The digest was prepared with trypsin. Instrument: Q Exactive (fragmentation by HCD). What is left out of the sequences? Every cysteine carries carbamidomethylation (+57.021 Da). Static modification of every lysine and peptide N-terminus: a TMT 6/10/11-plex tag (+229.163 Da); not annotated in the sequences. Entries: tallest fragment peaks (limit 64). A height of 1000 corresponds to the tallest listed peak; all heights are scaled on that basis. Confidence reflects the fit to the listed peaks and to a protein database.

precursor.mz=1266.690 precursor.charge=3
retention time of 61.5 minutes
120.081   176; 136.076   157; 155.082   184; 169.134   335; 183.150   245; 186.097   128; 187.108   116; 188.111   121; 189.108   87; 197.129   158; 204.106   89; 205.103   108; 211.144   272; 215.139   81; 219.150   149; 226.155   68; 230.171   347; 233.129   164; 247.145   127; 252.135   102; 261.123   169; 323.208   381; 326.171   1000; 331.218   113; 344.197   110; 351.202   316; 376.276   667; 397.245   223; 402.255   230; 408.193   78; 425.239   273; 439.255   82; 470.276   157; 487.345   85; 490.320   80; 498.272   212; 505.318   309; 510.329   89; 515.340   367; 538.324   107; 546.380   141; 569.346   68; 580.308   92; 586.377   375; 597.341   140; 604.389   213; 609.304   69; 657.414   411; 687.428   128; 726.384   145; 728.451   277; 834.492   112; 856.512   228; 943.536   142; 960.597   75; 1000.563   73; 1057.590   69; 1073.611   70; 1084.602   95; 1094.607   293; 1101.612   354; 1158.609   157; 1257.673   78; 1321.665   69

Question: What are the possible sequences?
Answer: TAIAAAQSGTPGPVFVELPLDVLYPYFM[+15.9949]VEK
Match confidence: very strong

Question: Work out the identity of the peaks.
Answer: 376.276 y1 +K, 505.318 y2 +E, 604.389 y3 +V, 1158.609 y7, 1321.665 y8 +Y, 331.218 b1 +T, 402.255 b2 +A, 515.340 b3 +I, 586.377 b4 +A, 657.414 b5 +A, 728.451 b6 +A, 856.512 b7 +Q, 943.536 b8 +S, 1000.563 b9 +G, 1101.612 b10 +T, 687.428 y4-CH4SO, 834.492 y5-CH4SO, 1094.607 y7-CH4SO, 1257.673 y8-CH4SO, 487.345 a3, 1073.611 a10, 252.135 int. PGP, 326.171 int. PLD, 344.197 int. PVF, 351.202 int. PGPV, 408.193 int. PYF, 425.239 int. PLDV, 439.255 int. VELP, 498.272 int. PGPVF, 538.324 int. PLDVL, 597.341 int. PGPVFV, 120.081 immonium F, 136.076 immonium Y, 230.171 tag ion

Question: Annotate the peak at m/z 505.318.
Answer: The peak at m/z 505.318 is assigned to y2, which represents the last 2 residues (EK), charge 1+.

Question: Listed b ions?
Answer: b1, b2, b3, b4, b5, b6, b7, b8, b9 and b10.

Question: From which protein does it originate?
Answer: 2-hydroxyacyl-CoA lyase 2 (Ilvbl, Q8BU33), residues 191 to 221.